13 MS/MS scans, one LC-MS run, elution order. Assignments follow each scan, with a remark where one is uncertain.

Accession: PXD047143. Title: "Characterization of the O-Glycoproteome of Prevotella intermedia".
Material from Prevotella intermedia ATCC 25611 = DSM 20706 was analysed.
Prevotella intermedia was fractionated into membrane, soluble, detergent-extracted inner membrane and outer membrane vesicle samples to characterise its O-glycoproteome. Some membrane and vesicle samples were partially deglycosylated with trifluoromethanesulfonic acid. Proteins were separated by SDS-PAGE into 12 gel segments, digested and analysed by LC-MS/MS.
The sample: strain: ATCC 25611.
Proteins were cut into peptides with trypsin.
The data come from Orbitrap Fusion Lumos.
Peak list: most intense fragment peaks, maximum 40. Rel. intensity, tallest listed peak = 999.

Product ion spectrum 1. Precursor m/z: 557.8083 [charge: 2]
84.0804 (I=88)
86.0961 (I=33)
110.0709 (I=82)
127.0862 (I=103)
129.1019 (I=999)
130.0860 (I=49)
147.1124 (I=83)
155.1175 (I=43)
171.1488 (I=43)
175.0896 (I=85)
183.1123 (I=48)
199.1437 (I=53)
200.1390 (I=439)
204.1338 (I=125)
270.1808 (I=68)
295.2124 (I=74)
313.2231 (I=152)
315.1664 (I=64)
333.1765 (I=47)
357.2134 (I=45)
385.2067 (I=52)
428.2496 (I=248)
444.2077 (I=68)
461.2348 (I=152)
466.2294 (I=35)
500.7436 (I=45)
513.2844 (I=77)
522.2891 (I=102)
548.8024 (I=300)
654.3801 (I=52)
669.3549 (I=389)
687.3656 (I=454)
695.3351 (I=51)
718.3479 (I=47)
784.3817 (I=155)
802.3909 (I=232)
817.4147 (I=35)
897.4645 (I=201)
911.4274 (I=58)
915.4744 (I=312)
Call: AKIDP[Oxidation]LQEGK
Assignment confidence: fair
Runners-up: none close
Peak labels:
K-NH3 immonium: 84.0804
L/I immonium: 86.0961
y1-H2O: 129.1019
y1-NH3: 130.0860
y1: 147.1124
b2-NH3: 183.1123
b2: 200.1390
y2: 204.1338
b3-H2O: 295.2124
b3: 313.2231
y3-H2O: 315.1664
y3: 333.1765
internal-KID: 357.2134
b4: 428.2496
y4-NH3: 444.2077
y4: 461.2348
y9-H2O^2+: 513.2844
y9^2+: 522.2891
prec-H2O^2+: 548.8024
b6: 654.3801
y6-H2O: 669.3549
y6: 687.3656
y7-H2O: 784.3817
y7: 802.3909
y8-H2O: 897.4645
y8: 915.4744

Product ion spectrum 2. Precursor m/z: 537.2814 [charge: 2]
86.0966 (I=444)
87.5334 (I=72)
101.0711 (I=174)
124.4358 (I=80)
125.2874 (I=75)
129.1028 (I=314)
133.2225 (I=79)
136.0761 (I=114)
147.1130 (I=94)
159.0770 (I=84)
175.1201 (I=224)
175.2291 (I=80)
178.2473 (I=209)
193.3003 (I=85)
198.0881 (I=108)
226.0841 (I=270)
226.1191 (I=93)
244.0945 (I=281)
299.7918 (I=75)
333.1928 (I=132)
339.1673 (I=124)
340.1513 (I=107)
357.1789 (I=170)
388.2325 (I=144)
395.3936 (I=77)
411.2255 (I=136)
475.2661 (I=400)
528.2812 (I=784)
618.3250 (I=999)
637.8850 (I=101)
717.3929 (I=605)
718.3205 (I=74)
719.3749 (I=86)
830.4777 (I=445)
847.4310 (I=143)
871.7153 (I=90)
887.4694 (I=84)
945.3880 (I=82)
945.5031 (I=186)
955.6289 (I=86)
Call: QDLVE[Methyl]SVNR
Assignment confidence: good
Runners-up: none close
Bond coverage: 7 of 8
Peak labels:
L/I immonium: 86.0966
a1: 101.0711
y1: 175.1201
b2-H2O: 226.0841
b2: 244.0945
b3-H2O: 339.1673
b3-NH3: 340.1513
b3: 357.1789
y3: 388.2325
y4: 475.2661
prec-H2O^2+: 528.2812
y5: 618.3250
y6: 717.3929
y7: 830.4777
y8: 945.5031

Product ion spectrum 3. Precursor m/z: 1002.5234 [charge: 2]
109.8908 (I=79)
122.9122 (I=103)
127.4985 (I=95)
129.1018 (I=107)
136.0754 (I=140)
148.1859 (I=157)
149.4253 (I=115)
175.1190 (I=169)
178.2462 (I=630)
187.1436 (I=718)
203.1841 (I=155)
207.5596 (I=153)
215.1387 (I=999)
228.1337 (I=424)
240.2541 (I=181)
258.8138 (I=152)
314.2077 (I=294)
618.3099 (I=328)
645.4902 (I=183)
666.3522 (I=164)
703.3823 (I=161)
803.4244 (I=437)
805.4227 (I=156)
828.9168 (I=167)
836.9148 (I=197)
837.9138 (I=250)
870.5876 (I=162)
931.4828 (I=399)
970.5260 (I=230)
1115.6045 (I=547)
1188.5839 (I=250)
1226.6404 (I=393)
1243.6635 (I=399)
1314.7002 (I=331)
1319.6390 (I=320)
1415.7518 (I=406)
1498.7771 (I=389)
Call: TLVQM[Oxidation]TAQLAQK[Carbamidomethyl]DNELK
Assignment confidence: fair
Runners-up: none close
Peak labels:
y1-H2O: 129.1018
a2: 187.1436
b2: 215.1387
internal-VQ: 228.1337
b3: 314.2077
y5: 618.3099
y6: 803.4244
y14-H2O^2+: 836.9148
y7: 931.4828
prec-CH4SO^2+: 970.5260
y9: 1115.6045
y10-NH3: 1226.6404
y10: 1243.6635
y11: 1314.7002
y12: 1415.7518
y13-CH4SO: 1498.7771

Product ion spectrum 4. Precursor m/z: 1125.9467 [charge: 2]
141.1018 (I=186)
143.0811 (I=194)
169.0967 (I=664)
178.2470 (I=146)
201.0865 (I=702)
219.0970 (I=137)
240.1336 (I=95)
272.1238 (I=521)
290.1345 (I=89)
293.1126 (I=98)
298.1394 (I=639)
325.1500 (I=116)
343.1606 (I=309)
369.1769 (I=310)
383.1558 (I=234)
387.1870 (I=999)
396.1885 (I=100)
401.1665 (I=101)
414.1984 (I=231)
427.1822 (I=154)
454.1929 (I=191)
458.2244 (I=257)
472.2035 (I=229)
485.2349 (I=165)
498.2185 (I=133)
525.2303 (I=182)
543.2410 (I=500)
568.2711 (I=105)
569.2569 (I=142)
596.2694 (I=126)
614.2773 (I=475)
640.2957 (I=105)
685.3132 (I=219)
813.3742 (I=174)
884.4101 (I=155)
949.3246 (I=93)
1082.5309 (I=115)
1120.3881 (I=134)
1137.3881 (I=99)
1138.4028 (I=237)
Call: AAEAEAAAQAEAPAEETEAPAEA plus an iron(III) ion in place of three protons (+52.911 Da), site not determined
Assignment confidence: good
Runners-up: none close
Protein: Small ribosomal subunit protein bS16 (rpsP, A0A246ETC1) | Organism: Prevotella intermedia
Peak labels:
internal-AP-CO: 141.1018
b2: 143.0811
internal-AP: 169.0967
y2-H2O: 201.0865
y2: 219.0970
internal-APA: 240.1336
b3: 272.1238
y3: 290.1345
internal-PAE: 298.1394
b4-H2O: 325.1500
b4: 343.1606
y4-H2O: 369.1769
y4: 387.1870
internal-AEAE: 401.1665
internal-PAEE: 427.1822
b5-H2O: 454.1929
y5: 458.2244
b5: 472.2035
b6-H2O: 525.2303
b6: 543.2410
y6-H2O: 569.2569
b7-H2O: 596.2694
b7: 614.2773
b8: 685.3132
b9: 813.3742
b10: 884.4101

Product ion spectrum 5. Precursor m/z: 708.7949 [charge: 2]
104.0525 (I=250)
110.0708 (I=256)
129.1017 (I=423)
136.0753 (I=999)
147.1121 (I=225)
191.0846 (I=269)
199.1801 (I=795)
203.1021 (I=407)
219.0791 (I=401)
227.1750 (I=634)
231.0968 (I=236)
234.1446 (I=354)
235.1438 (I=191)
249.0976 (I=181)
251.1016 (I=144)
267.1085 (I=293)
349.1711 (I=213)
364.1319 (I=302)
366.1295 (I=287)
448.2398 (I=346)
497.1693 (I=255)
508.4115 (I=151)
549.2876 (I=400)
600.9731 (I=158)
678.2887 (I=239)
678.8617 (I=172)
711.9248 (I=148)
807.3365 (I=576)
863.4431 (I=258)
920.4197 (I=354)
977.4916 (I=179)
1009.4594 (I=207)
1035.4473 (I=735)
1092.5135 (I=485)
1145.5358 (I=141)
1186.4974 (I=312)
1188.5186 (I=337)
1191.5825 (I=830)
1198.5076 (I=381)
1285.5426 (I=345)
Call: MSYDIEN[Deamidated]DVDSK
Assignment confidence: good
Runners-up: none close
Bond coverage: 10 of 11
Peak labels:
M immonium: 104.0525
y1-H2O: 129.1017
Y immonium: 136.0753
y1: 147.1121
a2: 191.0846
b2: 219.0791
y2: 234.1446
internal-SY: 251.1016
y3: 349.1711
b3-H2O: 364.1319
internal-SYD: 366.1295
y4: 448.2398
b4: 497.1693
y6: 678.2887
y7: 807.3365
y8: 920.4197
y9: 1035.4473
y10: 1198.5076
y11: 1285.5426

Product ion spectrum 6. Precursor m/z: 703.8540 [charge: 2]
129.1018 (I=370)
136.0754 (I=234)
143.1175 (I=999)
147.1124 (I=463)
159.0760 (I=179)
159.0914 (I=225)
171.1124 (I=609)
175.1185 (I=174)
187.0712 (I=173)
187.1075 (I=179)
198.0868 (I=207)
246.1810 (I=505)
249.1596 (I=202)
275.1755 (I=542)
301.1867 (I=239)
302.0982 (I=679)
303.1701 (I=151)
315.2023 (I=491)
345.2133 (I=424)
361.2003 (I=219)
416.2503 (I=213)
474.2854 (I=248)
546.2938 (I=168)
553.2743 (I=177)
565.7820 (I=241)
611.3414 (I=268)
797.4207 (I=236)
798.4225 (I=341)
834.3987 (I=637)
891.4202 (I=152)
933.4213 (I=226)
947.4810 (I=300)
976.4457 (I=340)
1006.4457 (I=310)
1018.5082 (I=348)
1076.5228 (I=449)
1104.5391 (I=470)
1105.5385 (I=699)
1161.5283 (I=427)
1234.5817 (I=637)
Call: [Delta:H(2)C(2)]-YLKDEEEIDVK
Assignment confidence: fair
Runners-up: none close
Peak labels:
y1-H2O: 129.1018
Y immonium: 136.0754
y1: 147.1124
y2: 246.1810
a2: 275.1755
b2: 303.1701
b4: 546.2938
b7: 933.4213
y8: 976.4457
y9: 1104.5391
b9: 1161.5283

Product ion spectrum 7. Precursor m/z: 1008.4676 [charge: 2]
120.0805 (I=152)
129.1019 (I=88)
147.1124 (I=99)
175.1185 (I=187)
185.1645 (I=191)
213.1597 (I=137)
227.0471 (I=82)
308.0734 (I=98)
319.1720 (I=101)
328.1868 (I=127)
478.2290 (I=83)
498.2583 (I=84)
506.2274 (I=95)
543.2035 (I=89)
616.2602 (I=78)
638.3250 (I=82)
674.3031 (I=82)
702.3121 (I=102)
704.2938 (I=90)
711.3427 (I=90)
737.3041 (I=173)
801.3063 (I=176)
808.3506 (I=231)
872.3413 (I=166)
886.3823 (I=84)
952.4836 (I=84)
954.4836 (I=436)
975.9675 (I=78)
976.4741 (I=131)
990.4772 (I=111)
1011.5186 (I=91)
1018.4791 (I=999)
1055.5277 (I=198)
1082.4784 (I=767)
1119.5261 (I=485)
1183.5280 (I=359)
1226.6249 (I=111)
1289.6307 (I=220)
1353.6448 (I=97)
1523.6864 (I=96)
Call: VIDTSM[Oxidation]GLTPLAGM[Dioxidation]MMGSR
Assignment confidence: speculative
Runners-up: VIDTSM[Oxidation]GLTPLAGMM[Dioxidation]MGSR, speculative; VIDTSM[Oxidation]GLTPLAGMMM[Dioxidation]GSR, speculative
Positional isomers that this scan does not fully resolve.
Protein: Acetate kinase (ackA, A0A1P8JJ29) | Organism: Prevotella intermedia
Peak labels (first sequence):
y1: 175.1185
a2: 185.1645
b2: 213.1597
y3: 319.1720
b3: 328.1868
b5-H2O: 498.2583
b7-H2O: 702.3121
y7: 801.3063
y8: 872.3413
prec-CH4SO^2+: 976.4741
y10: 1082.4784
y11: 1183.5280

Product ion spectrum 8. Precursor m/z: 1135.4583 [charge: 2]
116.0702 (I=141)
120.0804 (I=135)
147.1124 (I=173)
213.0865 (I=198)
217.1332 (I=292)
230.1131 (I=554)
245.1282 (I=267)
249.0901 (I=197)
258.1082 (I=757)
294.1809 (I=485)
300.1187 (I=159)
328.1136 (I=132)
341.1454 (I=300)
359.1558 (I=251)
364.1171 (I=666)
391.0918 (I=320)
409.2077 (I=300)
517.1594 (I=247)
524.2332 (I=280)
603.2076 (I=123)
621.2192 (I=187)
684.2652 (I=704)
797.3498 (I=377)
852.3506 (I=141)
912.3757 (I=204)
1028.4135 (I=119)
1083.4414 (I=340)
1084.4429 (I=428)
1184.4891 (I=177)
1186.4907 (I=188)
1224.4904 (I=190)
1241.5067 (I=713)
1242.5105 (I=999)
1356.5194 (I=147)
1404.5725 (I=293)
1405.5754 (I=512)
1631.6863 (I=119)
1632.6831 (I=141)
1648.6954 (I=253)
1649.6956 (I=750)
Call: NE[Methyl]TM[Oxidation]DPFYGTGDDIC[Carbamidomethyl]DDFK
Assignment confidence: good
Runners-up: none close
Bond coverage: 11 of 18 | Protein: Hemin-binding protein (CUB97_01420, A0A2M8M762) | Organism: Prevotella intermedia
Peak labels:
F immonium: 120.0804
y1: 147.1124
internal-DP: 213.0865
internal-PF-CO: 217.1332
a2: 230.1131
internal-PF: 245.1282
internal-TM[Oxidation]: 249.0901
b2: 258.1082
y2: 294.1809
b3-H2O: 341.1454
b3: 359.1558
internal-TM[Oxidation]D: 364.1171
internal-C[Carbamidomethyl]DD: 391.0918
y3: 409.2077
y4: 524.2332
b5-H2O: 603.2076
b5: 621.2192
y5: 684.2652
y6: 797.3498
y7: 912.3757
b8: 1028.4135
y11-H2O: 1224.4904
y14-H2O: 1631.6863
y14-H2O iso1: 1632.6831
y14: 1649.6956

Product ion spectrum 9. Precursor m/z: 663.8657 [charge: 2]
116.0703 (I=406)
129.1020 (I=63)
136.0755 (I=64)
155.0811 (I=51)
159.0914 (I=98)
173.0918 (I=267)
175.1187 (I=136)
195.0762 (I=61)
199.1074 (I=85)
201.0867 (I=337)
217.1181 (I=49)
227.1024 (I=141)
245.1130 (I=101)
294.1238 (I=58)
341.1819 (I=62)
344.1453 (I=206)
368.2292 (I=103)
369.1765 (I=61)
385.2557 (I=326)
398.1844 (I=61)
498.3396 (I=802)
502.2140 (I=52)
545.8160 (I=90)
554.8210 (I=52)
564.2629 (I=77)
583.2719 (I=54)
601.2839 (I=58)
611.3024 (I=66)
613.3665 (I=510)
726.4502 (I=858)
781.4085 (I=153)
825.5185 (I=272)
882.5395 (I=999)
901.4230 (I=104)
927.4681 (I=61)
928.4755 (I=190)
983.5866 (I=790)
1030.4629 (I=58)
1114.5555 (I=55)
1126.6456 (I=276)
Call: AEE[Methyl]TGVIDLPLR
Assignment confidence: good
Runners-up: none close
Bond coverage: 9 of 11
Peak labels:
a2: 173.0918
y1: 175.1187
b2: 201.0867
internal-E[Methyl]T-CO: 217.1181
internal-E[Methyl]T-H2O: 227.1024
internal-E[Methyl]T: 245.1130
b3: 344.1453
y3-NH3: 368.2292
y3: 385.2557
y4: 498.3396
b5: 502.2140
y10-H2O^2+: 554.8210
b6-H2O: 583.2719
b6: 601.2839
y5: 613.3665
y6: 726.4502
y7: 825.5185
y8: 882.5395
y9: 983.5866
y10: 1126.6456

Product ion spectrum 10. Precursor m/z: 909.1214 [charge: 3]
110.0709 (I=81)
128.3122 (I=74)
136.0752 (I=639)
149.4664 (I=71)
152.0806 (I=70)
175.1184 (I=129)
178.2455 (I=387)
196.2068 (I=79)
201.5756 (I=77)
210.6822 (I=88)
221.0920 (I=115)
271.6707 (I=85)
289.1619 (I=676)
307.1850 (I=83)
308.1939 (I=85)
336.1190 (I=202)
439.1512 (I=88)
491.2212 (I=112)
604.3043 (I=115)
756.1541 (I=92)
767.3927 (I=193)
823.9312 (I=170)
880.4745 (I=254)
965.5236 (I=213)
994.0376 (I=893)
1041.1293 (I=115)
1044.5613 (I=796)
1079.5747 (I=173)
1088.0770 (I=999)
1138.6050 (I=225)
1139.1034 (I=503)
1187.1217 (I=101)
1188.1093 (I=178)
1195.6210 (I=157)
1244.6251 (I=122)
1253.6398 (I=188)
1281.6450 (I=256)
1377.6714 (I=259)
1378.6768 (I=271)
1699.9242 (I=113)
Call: YGDNTSTGLGLLRPFLSGSNALSDNR
Assignment confidence: firm
Runners-up: none close
Bond coverage: 16 of 25 | Specificity: one end was not made by the enzyme
Peak labels:
Y immonium: 136.0752
y1: 175.1184
b2: 221.0920
y2: 289.1619
b3: 336.1190
y4: 491.2212
y5: 604.3043
y14^2+: 767.3927
y15^2+: 823.9312
y16^2+: 880.4745
y18^2+: 965.5236
y19^2+: 994.0376
y20^2+: 1044.5613
y21^2+: 1088.0770
y22^2+: 1138.6050
y22^2+ iso1: 1139.1034
y23^2+: 1195.6210
y24-NH3^2+: 1244.6251
y25^2+: 1281.6450
y13: 1377.6714
y13 iso1: 1378.6768

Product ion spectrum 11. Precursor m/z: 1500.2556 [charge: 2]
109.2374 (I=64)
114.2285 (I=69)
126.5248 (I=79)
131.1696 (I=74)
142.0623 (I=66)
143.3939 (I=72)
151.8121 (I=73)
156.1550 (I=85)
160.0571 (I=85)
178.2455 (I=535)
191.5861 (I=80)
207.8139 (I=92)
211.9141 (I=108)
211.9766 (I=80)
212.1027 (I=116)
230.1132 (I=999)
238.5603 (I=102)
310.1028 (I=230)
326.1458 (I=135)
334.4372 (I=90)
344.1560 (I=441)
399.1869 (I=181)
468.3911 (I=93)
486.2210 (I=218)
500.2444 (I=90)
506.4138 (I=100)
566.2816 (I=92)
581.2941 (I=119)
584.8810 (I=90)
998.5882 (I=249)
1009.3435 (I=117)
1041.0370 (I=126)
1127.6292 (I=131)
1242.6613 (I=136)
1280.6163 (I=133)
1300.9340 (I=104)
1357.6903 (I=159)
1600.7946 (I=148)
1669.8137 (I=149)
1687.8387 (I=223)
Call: VTVETGLGKIEDDGSVSPVSDISTLGVNPN
Assignment confidence: good
Runners-up: none close
Bond coverage: 9 of 29 | Specificity: one end was not made by the enzyme
Peak labels:
y2-H2O: 212.1027
y2: 230.1132
y3-H2O: 326.1458
y3: 344.1560
internal-PVSD: 399.1869
y5: 500.2444
b10: 998.5882
b11: 1127.6292
b12: 1242.6613
b13: 1357.6903
b16: 1600.7946
b17-H2O: 1669.8137
b17: 1687.8387

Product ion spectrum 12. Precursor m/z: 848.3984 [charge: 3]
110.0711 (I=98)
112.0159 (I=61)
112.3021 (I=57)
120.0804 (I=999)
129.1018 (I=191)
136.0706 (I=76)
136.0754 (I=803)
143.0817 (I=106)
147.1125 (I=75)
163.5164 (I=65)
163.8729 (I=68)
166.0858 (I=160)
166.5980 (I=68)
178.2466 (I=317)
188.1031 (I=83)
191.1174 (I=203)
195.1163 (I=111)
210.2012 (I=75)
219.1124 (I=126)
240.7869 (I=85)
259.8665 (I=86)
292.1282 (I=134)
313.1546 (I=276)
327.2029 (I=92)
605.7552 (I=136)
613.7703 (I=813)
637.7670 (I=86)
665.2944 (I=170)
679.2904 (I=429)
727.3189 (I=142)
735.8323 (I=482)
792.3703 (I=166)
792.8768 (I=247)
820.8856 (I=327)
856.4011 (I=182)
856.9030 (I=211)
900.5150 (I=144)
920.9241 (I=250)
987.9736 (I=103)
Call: FLHANHNYNDMLLGAEVGYAFF
Assignment confidence: good
Runners-up: none close
Bond coverage: 9 of 21 | Specificity: one end was not made by the enzyme
Peak labels:
H immonium: 110.0711
F immonium: 120.0804
Y immonium: 136.0754
y1: 166.0858
internal-AF-CO: 191.1174
internal-AF: 219.1124
internal-GYA: 292.1282
y2: 313.1546
b10^2+: 613.7703
b11^2+: 679.2904
b12-NH3^2+: 727.3189
b12^2+: 735.8323
b13^2+: 792.3703
b13^2+ iso1: 792.8768
b14^2+: 820.8856
b15^2+: 856.4011
b15^2+ iso1: 856.9030
b16^2+: 920.9241

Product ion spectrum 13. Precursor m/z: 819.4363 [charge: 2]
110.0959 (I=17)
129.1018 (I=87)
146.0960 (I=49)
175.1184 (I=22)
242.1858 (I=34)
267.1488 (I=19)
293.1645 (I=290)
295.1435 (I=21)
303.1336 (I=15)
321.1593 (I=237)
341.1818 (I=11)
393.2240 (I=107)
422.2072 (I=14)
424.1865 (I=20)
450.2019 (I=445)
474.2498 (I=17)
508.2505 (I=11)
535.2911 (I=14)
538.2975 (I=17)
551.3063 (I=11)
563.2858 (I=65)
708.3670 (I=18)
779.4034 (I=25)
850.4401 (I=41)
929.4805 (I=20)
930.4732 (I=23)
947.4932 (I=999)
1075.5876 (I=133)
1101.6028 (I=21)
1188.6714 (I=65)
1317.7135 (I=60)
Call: [Delta:H(2)C(2)]-FFELKPAATVDAFR
Assignment confidence: good
Runners-up: none close
Bond coverage: 10 of 13
Peak labels:
a1: 146.0960
y1: 175.1184
internal-LK: 242.1858
a2: 293.1645
b2: 321.1593
internal-PAAT: 341.1818
y3: 393.2240
a3: 422.2072
b3: 450.2019
y9^2+: 474.2498
y4: 508.2505
a4: 535.2911
y10^2+: 538.2975
b4: 563.2858
y6: 708.3670
y7: 779.4034
y8: 850.4401
y9-H2O: 929.4805
y9-NH3: 930.4732
y9: 947.4932
y10: 1075.5876
y11: 1188.6714
y12: 1317.7135